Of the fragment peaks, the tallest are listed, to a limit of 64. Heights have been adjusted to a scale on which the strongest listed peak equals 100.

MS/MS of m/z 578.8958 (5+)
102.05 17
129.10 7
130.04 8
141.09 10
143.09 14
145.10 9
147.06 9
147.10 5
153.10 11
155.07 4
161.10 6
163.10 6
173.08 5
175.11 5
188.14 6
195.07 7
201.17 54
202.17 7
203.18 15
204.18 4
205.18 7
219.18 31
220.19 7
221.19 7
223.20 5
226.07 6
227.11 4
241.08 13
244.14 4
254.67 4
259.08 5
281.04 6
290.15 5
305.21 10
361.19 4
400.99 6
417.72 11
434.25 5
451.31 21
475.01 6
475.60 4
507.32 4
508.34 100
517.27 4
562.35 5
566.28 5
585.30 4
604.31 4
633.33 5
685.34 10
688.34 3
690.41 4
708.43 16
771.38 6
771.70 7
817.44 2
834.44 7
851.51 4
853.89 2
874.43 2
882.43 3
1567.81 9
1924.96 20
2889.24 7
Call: (+304.21)-EREDGK(+304.21)EDEGGNEEEAGK(+304.21)
Posterior probability: 0.99
Modifications: an iTRAQ 8-plex tag on the N-terminus, an iTRAQ 8-plex tag on K6 and an iTRAQ 8-plex tag on K18
Elemental formula: C97[13C]21H192N33[15N]3O47
Calculated mass: 2889.4356 Da
Share of listed intensity explained: 36%
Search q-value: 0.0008
Precursor neutral mass: 2889.443 Da
Marked peaks: 451.31 y1 +K(+304.21), 508.34 y2 +G, 254.67 y2^2, 708.43 y4 +EA, 434.25 b1 +(+304.21)-E, 417.72 b4^2 +RED, 1567.81 b8, 566.28 b9^3 +E, 585.30 b10^3 +G, 604.31 b11^3 +G, 1924.96 b12 +N, 685.34 b13^3 +E, 562.35 y3-17, 690.41 y4-18, 874.43 b5-17

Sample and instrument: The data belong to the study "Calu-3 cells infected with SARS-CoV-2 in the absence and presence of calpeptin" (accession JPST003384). Organism(s): Homo sapiens. The study examines how the proteome of the human lung adenocarcinoma cell line Calu-3 changes on SARS-CoV-2 infection. Infection was done with and without calpeptin, a cysteine protease inhibitor that acts on the viral protease Mpro and on host cathepsin L and calpain. Each sample was fractionated, apparently by cation exchange, and the fractions were analysed by LC-MS/MS. Sample conditions: strain: Calu-3; material: cells. The protease here was trypsin. Source instrument: TripleTOF 5600.